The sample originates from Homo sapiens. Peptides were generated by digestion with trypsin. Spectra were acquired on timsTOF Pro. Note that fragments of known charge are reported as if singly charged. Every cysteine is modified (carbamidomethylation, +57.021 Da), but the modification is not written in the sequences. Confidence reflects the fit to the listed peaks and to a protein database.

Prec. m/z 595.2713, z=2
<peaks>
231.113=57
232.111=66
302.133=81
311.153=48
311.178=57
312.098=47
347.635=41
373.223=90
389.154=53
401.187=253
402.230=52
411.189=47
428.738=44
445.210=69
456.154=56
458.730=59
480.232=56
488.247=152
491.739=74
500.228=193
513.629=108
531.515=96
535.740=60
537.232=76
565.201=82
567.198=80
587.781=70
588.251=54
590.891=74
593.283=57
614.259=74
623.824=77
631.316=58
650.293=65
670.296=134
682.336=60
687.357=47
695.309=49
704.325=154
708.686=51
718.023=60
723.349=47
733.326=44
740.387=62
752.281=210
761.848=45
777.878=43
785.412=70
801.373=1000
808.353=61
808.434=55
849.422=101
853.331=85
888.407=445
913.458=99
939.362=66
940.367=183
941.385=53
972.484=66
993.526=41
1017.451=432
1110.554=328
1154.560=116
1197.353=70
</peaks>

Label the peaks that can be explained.
373.223: y3
488.247: y4
704.325: y6
801.373: y7
401.187: y7^2
888.407: y8
1017.451: y9
302.133: b3
500.228: y9-H2O^2
535.740: y10-H2O^2

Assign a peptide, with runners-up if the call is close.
{"TAESPSEDPTR": "high"}